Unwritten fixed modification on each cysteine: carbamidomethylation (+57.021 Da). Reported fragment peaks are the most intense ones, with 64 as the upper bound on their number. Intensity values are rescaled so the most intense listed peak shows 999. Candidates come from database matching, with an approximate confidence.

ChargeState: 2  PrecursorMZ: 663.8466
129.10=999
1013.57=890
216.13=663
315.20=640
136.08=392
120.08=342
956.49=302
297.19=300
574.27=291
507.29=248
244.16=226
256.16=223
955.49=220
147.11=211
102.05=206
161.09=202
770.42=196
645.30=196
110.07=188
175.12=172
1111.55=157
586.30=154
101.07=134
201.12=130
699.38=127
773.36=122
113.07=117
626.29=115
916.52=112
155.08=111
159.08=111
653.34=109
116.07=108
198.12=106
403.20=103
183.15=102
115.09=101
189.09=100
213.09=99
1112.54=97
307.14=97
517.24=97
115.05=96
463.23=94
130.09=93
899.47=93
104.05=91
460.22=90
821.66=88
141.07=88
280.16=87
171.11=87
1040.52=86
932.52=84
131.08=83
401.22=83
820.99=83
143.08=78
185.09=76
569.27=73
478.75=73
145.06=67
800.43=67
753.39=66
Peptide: KSPDFVFYAPR [0.90]
Modified residues: none
Intensity explained: 18%
Cleavages seen: 4 of 10
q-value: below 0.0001
Source protein: Ezrin b (EZR, A0A671VIE1)
Species: Sparus aurata
Measured neutral mass: 1325.679 Da
Order not fixed by the main ion series: K1-S2, P3-D4, F5-V6, F7-P10
Interpreted peaks: 120.08 [F immonium]; 136.08 [Y immonium]; 175.12 [y1]; 198.12 [b2-H2O]; 216.13 [b2]; 653.34 [y5]; 899.47 [y7]; 1111.55 [y9]

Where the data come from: The sample was sourced from Sparus aurata. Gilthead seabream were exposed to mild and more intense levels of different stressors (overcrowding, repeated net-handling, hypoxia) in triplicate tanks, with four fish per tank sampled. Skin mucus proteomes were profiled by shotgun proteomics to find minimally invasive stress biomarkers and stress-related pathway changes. Recorded for this sample: material: skin mucus; treatment: hypoxia. The digest was prepared with trypsin. The experiment used Q Exactive as its mass spectrometer.